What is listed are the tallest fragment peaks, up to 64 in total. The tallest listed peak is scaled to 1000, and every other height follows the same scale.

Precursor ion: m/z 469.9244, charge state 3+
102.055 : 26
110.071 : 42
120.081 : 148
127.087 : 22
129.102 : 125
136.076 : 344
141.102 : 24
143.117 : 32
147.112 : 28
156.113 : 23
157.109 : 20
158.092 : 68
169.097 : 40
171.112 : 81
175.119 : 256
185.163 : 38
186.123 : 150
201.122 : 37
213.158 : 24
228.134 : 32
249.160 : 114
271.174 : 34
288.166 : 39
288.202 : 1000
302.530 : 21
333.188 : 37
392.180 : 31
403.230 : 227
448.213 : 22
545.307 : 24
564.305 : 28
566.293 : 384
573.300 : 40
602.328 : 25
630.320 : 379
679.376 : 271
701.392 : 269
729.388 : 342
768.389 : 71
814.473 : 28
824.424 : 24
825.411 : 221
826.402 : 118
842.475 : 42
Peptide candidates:
  SSRLEGVLYDLR, 0.99
PTMs: none
Elemental formula: C61H102N18O20
Share of listed intensity explained: 72%
Cleavages seen: 7 of 11
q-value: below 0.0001
Precursor neutral mass: 1406.751 Da
Order not shown by the fragments: S1-E5
Fragment ions: 102.055: Imm-E | 136.076: Imm-Y | 157.109: y1-H2O | 158.092: y1-NH3 | 175.119: y1 | 185.163: internal-VL-CO | 213.158: internal-VL | 271.174: y2-NH3 | 288.202: y2 | 392.180: internal-LYD | 403.230: y3 | 545.307: a5 | 566.293: y4 | 573.300: b5 | 602.328: a6 | 630.320: b6 | 679.376: y5 | 701.392: a7 | 729.388: b7 | 814.473: a8 | 842.475: b8

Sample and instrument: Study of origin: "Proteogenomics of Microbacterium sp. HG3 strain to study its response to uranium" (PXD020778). Material from Microbacterium sp. was analysed. The study examines the proteome of Microbacterium sp. HG3 exposed to 10 µM uranyl nitrate compared with unexposed control cultures. Samples were taken 30 min, 4 h and 24 h after exposure, and spectra were searched against a protein database derived from the strain's complete genome. Sample conditions: strain: HG3. The peptides come from proteins digested with trypsin. Spectra were acquired on Q Exactive HF.